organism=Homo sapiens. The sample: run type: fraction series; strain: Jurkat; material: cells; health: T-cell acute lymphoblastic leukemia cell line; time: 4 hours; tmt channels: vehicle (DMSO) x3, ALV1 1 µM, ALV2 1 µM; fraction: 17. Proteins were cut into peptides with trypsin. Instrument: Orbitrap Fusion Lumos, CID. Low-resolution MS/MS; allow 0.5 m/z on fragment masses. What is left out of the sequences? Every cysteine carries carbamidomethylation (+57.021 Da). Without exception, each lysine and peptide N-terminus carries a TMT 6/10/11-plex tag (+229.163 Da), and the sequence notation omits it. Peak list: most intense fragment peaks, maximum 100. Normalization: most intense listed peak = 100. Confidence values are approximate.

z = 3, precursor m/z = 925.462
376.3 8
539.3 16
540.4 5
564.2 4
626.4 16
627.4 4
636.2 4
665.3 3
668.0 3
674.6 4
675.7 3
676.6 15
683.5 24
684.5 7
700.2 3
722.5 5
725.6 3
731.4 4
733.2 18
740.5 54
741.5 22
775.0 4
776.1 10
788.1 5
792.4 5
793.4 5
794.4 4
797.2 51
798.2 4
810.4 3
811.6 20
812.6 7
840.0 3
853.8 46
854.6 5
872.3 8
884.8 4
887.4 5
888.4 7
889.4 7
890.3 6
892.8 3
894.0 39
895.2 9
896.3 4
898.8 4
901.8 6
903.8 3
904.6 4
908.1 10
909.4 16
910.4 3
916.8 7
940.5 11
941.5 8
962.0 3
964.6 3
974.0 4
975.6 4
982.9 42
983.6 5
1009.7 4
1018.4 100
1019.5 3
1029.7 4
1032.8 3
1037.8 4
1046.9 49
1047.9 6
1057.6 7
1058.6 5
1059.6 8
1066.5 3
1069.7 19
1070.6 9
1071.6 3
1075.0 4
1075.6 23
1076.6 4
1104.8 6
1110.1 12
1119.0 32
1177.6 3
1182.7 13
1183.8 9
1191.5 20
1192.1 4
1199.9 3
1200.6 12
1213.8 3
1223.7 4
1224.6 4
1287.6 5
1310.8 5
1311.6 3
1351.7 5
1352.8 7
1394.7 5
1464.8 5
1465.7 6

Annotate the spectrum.
| m/z | ion |
|---|---|
| 376.3 | y1 |
| 539.3 | y2 |
| 540.4 | y2 13C |
| 626.4 | y3 |
| 627.4 | y3 13C |
| 676.6 | b9^2+ |
| 683.5 | y4 |
| 684.5 | y4 13C |
| 722.5 | y5-H2O |
| 731.4 | b4 |
| 733.2 | b10^2+ |
| 740.5 | y5 |
| 741.5 | y5 13C |
| 797.2 | b11^2+ |
| 811.6 | y6 |
| 812.6 | y6 13C |
| 853.8 | b12^2+ |
| 909.4 | b13-H2O^2+ or b13-NH3^2+ |
| 940.5 | y7 |
| 975.6 | b6 |
| 982.9 | b14^2+ |
| 1018.4 | b15^2+ |
| 1046.9 | b16^2+ |
| 1059.6 | b7-NH3 |
| 1069.7 | y8 |
| 1070.6 | y8 13C |
| 1119.0 | b18^2+ |
| 1182.7 | y9 |
| 1183.8 | y9 13C |
| 1223.7 | b8 |
| 1310.8 | y10 |
| 1311.6 | y10 13C |
| 1351.7 | b9 |
| 1464.8 | b10 |

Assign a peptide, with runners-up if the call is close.
HYSNEDTFQLQIEEAGGSYK
Posterior probability: 0.99